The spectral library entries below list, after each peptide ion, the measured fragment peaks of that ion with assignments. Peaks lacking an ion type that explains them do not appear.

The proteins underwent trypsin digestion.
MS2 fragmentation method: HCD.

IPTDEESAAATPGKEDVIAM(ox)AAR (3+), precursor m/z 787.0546
155.082(13) [int(PG)]
171.114(35) [int(PT-CO)]
175.120(62) [y1]
181.098(13) [int(PT-H2O)]
183.150(29) [a2]
186.124(24) [int(GK)]
199.109(28) [int(PT)]
211.145(23) [b2]
283.177(25) [int(PGK)]
314.138(16) [int(PTD)]
535.269(29) [y5]
560.305(20) [y10^2]
572.222(19) [int(PTDEE)]
626.319(13) [int(PGKEDV)]
637.334(64) [y12^2]
648.355(27) [y6]
687.857(18) [y13^2]
747.422(28) [y7]
749.362(42) [b15^2]
837.932(19) [y17^2]
862.448(31) [y8]
902.455(13) [y18^2]
914.407(14) [b9]
966.989(13) [y19^2]
991.492(47) [y9]
1024.491(28) [y20^2]
1075.020(38) [y21^2]
1123.545(15) [y22^2]
1176.612(21) [y11]
1273.662(100) [y12]
1374.710(23) [y13]
1445.755(17) [y14]
Chance of being right: 0.99

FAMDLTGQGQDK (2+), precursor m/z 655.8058
120.081(100) [F immonium]
129.103(36) [y1-H2O]
130.087(18) [y1-NH3]
147.113(38) [y1]
191.119(21) [a2]
219.114(18) [b2]
262.141(24) [y2]
430.195(11) [y4-NH3]
447.223(21) [y4]
632.300(14) [y6]
733.349(16) [y7]
961.461(12) [y9]
1092.509(9) [y10]
Chance of being right: 0.99

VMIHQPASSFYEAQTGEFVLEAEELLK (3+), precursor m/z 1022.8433
110.072(21) [H immonium]
120.081(67) [F immonium]
129.103(15) [y1-H2O]
130.087(12) [y1-NH3]
136.076(100) [Y immonium]
147.114(21) [y1]
159.077(8) [int(AS)]
183.077(11) [int(EA-H2O)]
200.104(16) [int(AQ)]
201.087(8) [int(EA)]
203.122(11) [a2]
212.104(9) [int(QT-H2O)]
230.114(9) [int(QT)]
231.118(11) [b2]
260.198(17) [y2]
266.126(18) [int(HQ)]
288.120(17) [int(TGE)]
293.114(30) [int(YE)]
330.129(9) [int(EAE)]
364.152(11) [int(YEA)]
373.282(16) [y3]
379.211(10) [int(IHQ)]
443.212(12) [int(LEAE)]
481.261(19) [b4]
502.327(19) [y4]
540.769(11) [b10-H2O^2]
609.320(78) [b5]
695.831(15) [b12^2]
702.407(37) [y6]
731.346(8) [b13^2]
777.411(19) [b7]
831.450(47) [y7]
864.446(12) [b8]
933.465(18) [b9-H2O]
944.534(79) [y8]
951.475(19) [b9]
1043.606(44) [y9]
1080.534(25) [b10-H2O]
1098.544(48) [b10]
1190.673(42) [y10]
1261.607(29) [b11]
1319.715(15) [y11]
1376.740(55) [y12]
1390.655(32) [b12]
1461.687(29) [b13]
1477.785(39) [y13]
1588.831(9) [y14-NH3]
1605.844(10) [y14]
Chance of being right: 0.99

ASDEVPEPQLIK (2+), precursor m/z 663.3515
129.103(46) [y1-H2O]
130.087(15) [y1-NH3]
141.066(9) [b2-H2O]
147.114(30) [y1]
159.078(11) [b2]
256.094(20) [b3-H2O]
274.104(21) [b3]
332.109(21) [int(SDE)]
339.204(26) [int(PQL)]
344.145(13) [int(DEV)]
375.155(15) [a4]
385.134(10) [b4-H2O]
403.146(38) [b4]
431.180(7) [int(SDEV)]
452.217(11) [int(PEPQ)]
452.290(17) [int(PQLI)]
565.300(23) [int(PEPQL)]
598.394(64) [y5]
824.492(100) [y7]
Chance of being right: 0.99

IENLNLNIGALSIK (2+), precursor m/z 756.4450
129.103(59) [y1-H2O]
130.087(18) [y1-NH3]
147.113(45) [y1]
215.140(92) [a2]
225.125(18) [b2-H2O]
243.135(97) [b2]
260.198(15) [y2]
329.185(14) [a3]
342.180(15) [int(NLN)]
347.231(36) [y3]
357.179(100) [b3]
460.314(24) [y4]
531.354(15) [y5]
566.300(14) [b5-H2O]
567.279(17) [b5-NH3]
588.375(68) [y6]
701.459(34) [y7]
815.501(68) [y8]
1042.633(76) [y10]
1155.720(21) [y11]
1269.766(24) [y12]
Chance of being right: 0.99